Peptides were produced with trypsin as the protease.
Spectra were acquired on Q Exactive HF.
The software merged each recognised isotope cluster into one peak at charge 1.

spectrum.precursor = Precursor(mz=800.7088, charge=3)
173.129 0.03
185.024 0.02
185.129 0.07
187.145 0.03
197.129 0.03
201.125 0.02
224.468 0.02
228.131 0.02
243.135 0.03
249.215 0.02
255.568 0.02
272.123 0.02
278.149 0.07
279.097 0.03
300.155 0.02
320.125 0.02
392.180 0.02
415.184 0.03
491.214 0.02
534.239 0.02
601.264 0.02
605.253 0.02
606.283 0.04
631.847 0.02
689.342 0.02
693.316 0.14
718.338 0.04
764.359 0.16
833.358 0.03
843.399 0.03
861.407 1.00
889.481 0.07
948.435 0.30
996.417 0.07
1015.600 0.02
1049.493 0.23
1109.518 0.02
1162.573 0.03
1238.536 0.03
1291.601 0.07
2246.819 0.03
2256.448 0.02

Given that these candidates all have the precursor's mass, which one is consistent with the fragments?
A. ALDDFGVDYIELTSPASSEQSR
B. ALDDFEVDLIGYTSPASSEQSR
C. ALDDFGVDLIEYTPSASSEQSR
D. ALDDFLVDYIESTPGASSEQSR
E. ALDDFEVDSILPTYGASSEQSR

The answer is A. Series b and y, matched ions: 16 for A, 9 for B, 10 for C, 6 for D and 6 for E.

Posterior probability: 0.99
Peak identities:
- y5, 606.283
- y6, 693.316
- y7, 764.359
- y8, 861.407
- y9, 948.435
- y10, 1049.493
- y11, 1162.573
- y12, 1291.601
- b2, 185.129
- b3, 300.155
- b4, 415.184
- b7, 718.338
- b8, 833.358
- b9, 996.417
- b10, 1109.518
- b11, 1238.536
- y8-H2O, 843.399
- b6-H2O, 601.264
- int. IE, 243.135
- int. GVD, 272.123
- int. DY, 279.097
- int. DFG, 320.125
- int. DYI, 392.180
- int. LDDF, 491.214